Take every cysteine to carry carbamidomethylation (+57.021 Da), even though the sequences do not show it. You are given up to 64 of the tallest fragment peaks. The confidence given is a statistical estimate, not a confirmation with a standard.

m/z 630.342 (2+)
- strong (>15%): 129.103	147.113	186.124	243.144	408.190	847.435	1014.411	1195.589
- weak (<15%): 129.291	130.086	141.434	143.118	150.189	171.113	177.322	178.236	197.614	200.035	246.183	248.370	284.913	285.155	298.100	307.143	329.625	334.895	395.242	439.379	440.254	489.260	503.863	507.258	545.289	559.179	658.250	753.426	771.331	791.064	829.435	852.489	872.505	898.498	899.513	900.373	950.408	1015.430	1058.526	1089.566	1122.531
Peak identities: y1 (147.113); y2 (307.143); y3 (408.190); y4 (507.258); y8 (847.435); y11 (1089.566); y11++ (545.289); b2 (171.113); b4 (285.155); b9 (753.426); b10 (852.489); y1-H2O (129.103); y1-NH3 (130.086); b5-H2O (395.242); a2 (143.118); internal-GK (186.124); internal-GGK (243.144)
Proposed peptide: GIGGKPGSVVTCK [99%]
PTMs: only the fixed ones | Calculated mass: 1258.6704 Da | Backbone bonds with an ion: 7 of 12 | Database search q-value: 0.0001 | From protein: DnaJ homolog subfamily A member 2-like (LOC113501015, A0A7E5WAV9) | Protein positions: 142-154 | Taxon: Trichoplusia ni

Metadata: Species in the dataset: Spodoptera frugiperda and Trichoplusia ni. Conditions of this sample: strain: High Five; material: cells; extract: tryptic peptides, high pH reversed-phase prefractionated; method: MaxQuant Andromeda peak list, HCD FTMS. The protease here was trypsin. Note that fragments of known charge are reported as if singly charged.